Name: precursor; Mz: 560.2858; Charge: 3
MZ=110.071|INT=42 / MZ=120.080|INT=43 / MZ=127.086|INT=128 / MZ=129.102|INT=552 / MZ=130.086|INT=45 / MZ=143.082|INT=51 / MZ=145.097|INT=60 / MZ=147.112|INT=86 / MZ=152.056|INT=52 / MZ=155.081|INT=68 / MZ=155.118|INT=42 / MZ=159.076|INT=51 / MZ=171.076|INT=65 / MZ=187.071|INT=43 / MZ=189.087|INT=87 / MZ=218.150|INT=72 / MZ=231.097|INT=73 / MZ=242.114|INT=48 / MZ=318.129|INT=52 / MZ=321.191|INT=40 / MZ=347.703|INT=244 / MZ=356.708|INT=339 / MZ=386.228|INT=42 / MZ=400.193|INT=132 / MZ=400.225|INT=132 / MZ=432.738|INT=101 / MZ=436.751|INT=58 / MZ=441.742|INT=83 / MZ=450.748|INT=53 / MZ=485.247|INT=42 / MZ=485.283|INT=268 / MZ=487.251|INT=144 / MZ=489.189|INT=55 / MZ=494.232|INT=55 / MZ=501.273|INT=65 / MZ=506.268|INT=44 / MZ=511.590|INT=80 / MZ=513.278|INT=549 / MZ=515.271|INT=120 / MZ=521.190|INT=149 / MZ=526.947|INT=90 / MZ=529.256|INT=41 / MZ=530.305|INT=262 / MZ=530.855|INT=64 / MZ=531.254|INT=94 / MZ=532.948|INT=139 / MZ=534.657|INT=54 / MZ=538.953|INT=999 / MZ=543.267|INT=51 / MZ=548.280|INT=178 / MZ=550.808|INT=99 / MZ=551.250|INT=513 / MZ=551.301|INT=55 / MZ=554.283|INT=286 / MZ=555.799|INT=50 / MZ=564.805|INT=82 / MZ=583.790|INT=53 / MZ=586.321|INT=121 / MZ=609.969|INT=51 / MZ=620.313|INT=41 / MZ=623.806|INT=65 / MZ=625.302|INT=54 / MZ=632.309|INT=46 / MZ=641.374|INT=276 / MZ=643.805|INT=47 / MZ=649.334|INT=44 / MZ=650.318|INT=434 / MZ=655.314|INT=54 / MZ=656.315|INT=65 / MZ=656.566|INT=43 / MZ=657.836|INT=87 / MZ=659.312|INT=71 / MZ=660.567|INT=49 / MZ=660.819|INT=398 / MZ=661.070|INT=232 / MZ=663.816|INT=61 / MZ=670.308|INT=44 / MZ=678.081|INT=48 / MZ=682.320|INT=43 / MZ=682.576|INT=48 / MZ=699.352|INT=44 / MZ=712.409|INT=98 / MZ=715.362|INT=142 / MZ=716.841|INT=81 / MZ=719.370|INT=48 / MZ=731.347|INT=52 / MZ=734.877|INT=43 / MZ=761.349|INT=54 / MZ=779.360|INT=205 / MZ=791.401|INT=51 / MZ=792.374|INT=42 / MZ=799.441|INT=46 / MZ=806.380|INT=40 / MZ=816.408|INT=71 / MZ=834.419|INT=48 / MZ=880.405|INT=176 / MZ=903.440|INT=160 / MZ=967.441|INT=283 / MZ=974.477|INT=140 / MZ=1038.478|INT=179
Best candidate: RENIKASTEVGEM(ox)AK 99%
PTMs: oxidation on M13; Chemical formula: C68H119N21O26S; Calculated mass: 1677.8356 Da; Precursor mass error: -0.0 ppm; Share of listed intensity explained: 66%; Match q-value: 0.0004; From protein: Adenylate kinase 4, mitochondrial (AK4, P27144); Position in protein: 41-55; Species: Homo sapiens; Observed mass: 1677.836 Da; Order not shown by the fragments: R1-N3
Ion assignments: y1-H2O (129.102) | y1-NH3 (130.086) | y1 (147.112) | AS internal (159.076) | ST-H2O internal (171.076) | GE internal (187.071) | ST internal (189.087) | y2 (218.150) | TE internal (231.097) | STE internal (318.129) | b5++ (321.191) | b6-H2O++ (347.703) | b6++ (356.708) | b3 (400.193) | b7++ (400.225) | b8-H2O++ (441.742) | b8++ (450.748) | a4 (485.283) | y5-CH4SO (487.251) | y4 (494.232) | b9-H2O++ (506.268) | b4 (513.278) | b9++ (515.271) | prec-CH4SO+++ (538.953) | y5 (551.250) | prec-H2O+++ (554.283) | b10-H2O++ (555.799) | b10++ (564.805) | y11++ (583.790) | y6-CH4SO (586.321) | y6-H2O (632.309) | b5 (641.374) | y6 (650.318) | b12++ (657.836) | b6 (712.409) | y7-CH4SO (715.362) | b13++ (731.347) | y7-H2O (761.349) | y7 (779.360) | b7 (799.441) | y8-CH4SO (816.408) | y8 (880.405) | y9-CH4SO (903.440) | y9 (967.441) | y10-CH4SO (974.477) | y10 (1038.478)

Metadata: Sample organism: Homo sapiens. Experimental condition: extract: HLA-I bound peptides (immunoprecipitation). Digestion protocol: none (no protease). Note that the data were acquired on Orbitrap Fusion Lumos with HCD fragmentation.